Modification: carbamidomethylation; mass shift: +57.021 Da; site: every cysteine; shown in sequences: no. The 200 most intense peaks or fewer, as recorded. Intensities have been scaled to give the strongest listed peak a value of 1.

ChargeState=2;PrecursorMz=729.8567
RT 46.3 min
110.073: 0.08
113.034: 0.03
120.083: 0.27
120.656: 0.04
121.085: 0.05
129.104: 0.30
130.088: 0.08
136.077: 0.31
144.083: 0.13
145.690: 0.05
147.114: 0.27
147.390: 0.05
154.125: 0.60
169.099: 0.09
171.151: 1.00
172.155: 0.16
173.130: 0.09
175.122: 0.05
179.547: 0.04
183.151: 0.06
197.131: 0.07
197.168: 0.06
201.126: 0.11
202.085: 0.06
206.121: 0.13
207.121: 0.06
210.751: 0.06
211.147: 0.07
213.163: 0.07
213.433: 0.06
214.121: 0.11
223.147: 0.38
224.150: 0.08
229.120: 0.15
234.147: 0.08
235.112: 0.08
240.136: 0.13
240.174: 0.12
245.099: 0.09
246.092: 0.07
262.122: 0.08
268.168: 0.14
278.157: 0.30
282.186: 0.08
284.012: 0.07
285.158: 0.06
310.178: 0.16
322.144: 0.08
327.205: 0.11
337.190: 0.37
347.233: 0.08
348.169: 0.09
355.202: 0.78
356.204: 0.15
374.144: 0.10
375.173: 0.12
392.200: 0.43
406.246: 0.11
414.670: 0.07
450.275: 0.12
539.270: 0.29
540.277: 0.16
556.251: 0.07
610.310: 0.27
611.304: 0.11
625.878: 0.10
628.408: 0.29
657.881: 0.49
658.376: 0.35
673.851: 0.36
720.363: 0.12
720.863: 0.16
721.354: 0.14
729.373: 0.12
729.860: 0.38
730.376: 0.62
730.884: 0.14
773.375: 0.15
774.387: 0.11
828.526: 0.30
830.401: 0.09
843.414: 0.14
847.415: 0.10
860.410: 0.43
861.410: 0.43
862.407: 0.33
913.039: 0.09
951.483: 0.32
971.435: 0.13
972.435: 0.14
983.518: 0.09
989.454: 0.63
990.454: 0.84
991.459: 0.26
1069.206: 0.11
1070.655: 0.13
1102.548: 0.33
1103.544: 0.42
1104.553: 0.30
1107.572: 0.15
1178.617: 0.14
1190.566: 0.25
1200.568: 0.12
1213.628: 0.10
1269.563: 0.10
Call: [Carbamyl]-KNALESYAFNMK
Certainty: 95%
Next best: n/a
Modifications: carbamylation on the N-terminus
Chemical formula: C64H99N17O20S
Mass error: +1.1 ppm
Backbone bonds with an ion: 9 of 11
Order taken from the database: K1-A3
Assignments:
  120.083 imm. F
  121.085 imm. F iso1
  129.104 y1-H2O
  130.088 y1-NH3
  136.077 imm. Y
  147.114 y1
  278.157 y2
  322.144 int(SYA)
  375.173 y3-NH3
  392.200 y3
  539.270 y4
  540.277 y4 iso1
  610.310 y5
  720.863 parent-H2O 2+
  721.354 parent-NH3 2+
  729.860 parent 2+
  773.375 y6
  860.410 y7
  861.410 y7 iso1
  862.407 y7 iso2
  971.435 y8-H2O
  972.435 y8-NH3
  989.454 y8
  1102.548 y9
  1103.544 y9 iso1
  1104.553 y9 iso2

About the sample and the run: The sample analysed here came from Homo sapiens. Fragmented using HCD.